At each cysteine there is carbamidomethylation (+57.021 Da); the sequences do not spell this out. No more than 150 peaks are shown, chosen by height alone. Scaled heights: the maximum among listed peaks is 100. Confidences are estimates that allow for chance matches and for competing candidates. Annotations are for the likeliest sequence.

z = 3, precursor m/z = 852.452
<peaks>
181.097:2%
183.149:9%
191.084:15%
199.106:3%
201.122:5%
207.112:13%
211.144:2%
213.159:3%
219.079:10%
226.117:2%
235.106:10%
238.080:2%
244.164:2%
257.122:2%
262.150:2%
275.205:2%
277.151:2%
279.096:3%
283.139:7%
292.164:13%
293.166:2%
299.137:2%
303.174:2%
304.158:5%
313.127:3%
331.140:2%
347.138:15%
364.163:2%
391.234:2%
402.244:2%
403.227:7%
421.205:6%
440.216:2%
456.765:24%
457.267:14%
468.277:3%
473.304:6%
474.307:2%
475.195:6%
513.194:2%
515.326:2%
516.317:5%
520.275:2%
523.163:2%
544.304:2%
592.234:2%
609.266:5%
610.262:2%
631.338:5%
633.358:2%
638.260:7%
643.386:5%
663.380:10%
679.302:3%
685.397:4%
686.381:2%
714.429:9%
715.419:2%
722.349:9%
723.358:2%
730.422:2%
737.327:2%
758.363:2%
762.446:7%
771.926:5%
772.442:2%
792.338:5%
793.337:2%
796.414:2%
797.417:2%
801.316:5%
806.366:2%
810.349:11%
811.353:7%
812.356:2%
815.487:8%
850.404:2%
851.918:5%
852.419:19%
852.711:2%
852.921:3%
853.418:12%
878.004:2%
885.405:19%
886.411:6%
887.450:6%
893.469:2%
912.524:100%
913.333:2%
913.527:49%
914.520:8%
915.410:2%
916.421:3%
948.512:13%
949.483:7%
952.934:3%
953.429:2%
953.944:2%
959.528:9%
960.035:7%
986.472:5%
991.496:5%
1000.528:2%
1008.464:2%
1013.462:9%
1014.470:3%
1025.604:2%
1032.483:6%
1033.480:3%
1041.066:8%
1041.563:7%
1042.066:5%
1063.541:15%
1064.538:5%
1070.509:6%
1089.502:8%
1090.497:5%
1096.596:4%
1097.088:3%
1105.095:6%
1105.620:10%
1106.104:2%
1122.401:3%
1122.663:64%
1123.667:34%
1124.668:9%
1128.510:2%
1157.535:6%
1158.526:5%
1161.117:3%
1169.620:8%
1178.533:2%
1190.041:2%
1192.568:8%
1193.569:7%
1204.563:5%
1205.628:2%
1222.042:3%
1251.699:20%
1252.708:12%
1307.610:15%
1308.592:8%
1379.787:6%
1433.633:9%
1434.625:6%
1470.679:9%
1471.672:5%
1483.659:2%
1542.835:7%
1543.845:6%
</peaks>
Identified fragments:
mz,ion
303.17,y2
402.24,y3
515.33,y4
643.39,y5
714.43,y6
815.49,y7
912.52,y8
456.77,y8^2
1025.60,y9
1122.66,y10
1251.70,y11
1379.79,y12
1542.84,y13
771.93,y13^2
878.00,y15^2
959.53,y16^2
1041.07,y17^2
1105.10,y18^2
219.08,b2
347.14,b3
475.20,b4
638.26,b5
801.32,b6
1013.46,b8
1105.62,y10-NH3
1096.60,y18-NH3^2
283.14,b3-CH4SO
850.40,b7-CH4SO
191.08,a2
610.26,a5
181.10,internal PT-H2O
183.15,internal PI-CO
199.11,internal PT
211.14,internal PI
213.16,internal LV
257.12,internal QQ
277.15,internal YL
292.16,internal YK
391.23,internal VYK
421.21,internal YKE
440.22,internal YYL
468.28,internal KEPI
520.28,internal VYKE
293.17,internal YK+i
457.27,y8^2+i
913.53,y8+i
960.04,y16^2+i
1014.47,b8+i
1041.56,y17^2+i
1042.07,y17^2+2i
1097.09,y18-NH3^2+i
1123.67,y10+i
1124.67,y10+2i
1252.71,y11+i
1543.85,y13+i
Peptide matches:
1. M[+15.9949]AQQYYLVYKEPIPTAQLVQR (prob. 0.99)
Modified residues: oxidation on M1
Elemental formula: C117H183N29O33S
Matched intensity: 55%
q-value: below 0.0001
Protein: Proteasome subunit alpha type (100115262, A0A7M7G9N9)
Protein's organism: Nasonia vitripennis
Observed mass: 2554.334 Da
Order not fixed by the main ion series: M1-A2, L7-V8, Q20-R21

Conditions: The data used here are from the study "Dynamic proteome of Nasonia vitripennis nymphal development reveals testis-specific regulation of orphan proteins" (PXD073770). This one is from Nasonia vitripennis. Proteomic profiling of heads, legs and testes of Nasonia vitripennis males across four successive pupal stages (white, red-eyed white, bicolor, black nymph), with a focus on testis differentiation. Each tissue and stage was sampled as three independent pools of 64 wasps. Protein cleavage by trypsin. Mass spectrometer used: Q Exactive HF.